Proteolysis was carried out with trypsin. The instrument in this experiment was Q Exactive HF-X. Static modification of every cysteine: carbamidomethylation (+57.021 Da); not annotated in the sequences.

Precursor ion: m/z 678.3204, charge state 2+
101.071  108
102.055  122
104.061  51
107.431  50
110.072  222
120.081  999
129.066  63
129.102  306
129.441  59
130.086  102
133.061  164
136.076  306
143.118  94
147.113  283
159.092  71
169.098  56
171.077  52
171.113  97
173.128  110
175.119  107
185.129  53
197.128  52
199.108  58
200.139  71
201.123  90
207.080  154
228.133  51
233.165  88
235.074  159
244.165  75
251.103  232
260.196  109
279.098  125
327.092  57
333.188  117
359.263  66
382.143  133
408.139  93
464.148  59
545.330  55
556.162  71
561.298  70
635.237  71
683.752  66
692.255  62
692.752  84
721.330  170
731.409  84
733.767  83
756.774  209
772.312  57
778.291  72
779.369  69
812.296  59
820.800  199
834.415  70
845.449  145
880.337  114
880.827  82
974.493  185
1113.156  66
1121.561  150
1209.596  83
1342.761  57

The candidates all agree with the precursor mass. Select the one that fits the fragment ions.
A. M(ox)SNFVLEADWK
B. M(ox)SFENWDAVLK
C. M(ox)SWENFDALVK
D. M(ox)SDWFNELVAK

B, peptide M(ox)SFENWDAVLK. Matches (b and y ions) = 4 for A, 10 for B, 5 for C and 3 for D.

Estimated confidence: 0.99
Assigned peaks:
102.06	Imm-E
120.08	Imm-F
129.10	y1-H2O
130.09	y1-NH3
147.11	y1
159.09	Imm-W
171.08	b2-CH4SO
207.08	a2
235.07	b2
260.20	y2
359.26	y3
382.14	b3
545.33	y5
731.41	y6
845.45	y7
974.49	y8
1121.56	y9
Likely co-fragmented peptide: DYELLCLDGTR (2+, m/z 677.82): y1 175.12, b2 279.10, y3 333.19, b3 408.14, y5 561.30, y6 721.33, y7 834.42